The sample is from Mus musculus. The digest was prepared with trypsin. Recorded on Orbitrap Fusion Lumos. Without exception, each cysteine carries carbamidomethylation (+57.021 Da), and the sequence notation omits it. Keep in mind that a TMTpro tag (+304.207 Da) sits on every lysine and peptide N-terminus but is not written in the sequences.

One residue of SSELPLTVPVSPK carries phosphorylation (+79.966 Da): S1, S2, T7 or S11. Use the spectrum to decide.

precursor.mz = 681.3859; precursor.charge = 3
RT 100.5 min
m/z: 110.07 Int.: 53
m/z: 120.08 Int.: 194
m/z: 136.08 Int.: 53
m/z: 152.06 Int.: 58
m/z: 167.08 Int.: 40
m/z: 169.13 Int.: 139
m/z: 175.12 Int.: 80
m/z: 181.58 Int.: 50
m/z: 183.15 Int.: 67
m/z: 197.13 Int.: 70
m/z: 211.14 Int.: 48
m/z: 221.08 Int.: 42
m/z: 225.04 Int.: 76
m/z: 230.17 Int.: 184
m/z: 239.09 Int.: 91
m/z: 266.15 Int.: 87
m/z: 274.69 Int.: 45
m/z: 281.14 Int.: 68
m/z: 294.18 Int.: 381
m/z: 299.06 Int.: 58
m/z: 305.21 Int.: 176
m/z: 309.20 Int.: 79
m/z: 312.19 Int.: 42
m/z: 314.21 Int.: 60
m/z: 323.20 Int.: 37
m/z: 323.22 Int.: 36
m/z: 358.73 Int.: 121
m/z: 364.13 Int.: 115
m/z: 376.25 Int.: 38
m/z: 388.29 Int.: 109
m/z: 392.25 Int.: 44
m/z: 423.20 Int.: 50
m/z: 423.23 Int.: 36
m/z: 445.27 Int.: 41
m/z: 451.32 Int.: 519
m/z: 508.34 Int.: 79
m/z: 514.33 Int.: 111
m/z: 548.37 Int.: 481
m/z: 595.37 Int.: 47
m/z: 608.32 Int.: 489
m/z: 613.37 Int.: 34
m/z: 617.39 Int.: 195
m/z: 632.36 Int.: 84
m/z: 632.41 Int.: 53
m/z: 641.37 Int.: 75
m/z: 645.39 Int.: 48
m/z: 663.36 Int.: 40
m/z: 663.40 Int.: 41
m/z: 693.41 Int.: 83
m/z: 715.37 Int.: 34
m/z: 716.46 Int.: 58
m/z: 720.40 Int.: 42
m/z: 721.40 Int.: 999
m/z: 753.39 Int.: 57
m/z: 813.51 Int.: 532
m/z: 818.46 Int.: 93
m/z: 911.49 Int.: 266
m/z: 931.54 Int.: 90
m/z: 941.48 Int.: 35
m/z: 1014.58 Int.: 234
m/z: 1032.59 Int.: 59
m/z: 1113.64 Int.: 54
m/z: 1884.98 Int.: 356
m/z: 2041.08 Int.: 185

y3 at 715.37, y5 at 911.49 and b7 at 1032.59 can be explained by S11 but not by T7. What is seen for b3 at 608.32, b4 at 721.40 and y5 at 911.49 fits S11 and does not fit S2. Ion(s) b3 at 608.32, b4 at 721.40 and y5 at 911.49: match for S11, no match for S1. The site is S11: SSELPLTVPVS[Phospho]PK.

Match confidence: 99%
Identified fragments: y1 = 451.32 | y2 = 548.37 | y2^2 = 274.69 | y3 = 715.37 | y5 = 911.49 | b1 = 392.25 | b3 = 608.32 | b4 = 721.40 | b5 = 818.46 | b6 = 931.54 | b7 = 1032.59 | y3-98 = 617.39 | y3-98^2 = 309.20 | y4-98 = 716.46 | y4-98^2 = 358.73 | y5-98 = 813.51 | b7-18 = 1014.58 | b8-18 = 1113.64 | a4 = 693.41 | internal-VP-28 = 169.13 | internal-LP-28 = 183.15 | internal-VP = 197.13 | internal-LP = 211.14 | internal-PLT-18 = 294.18 | internal-PLT = 312.19 | internal-PVS[Phospho] = 364.13 | cleaved tag = 305.21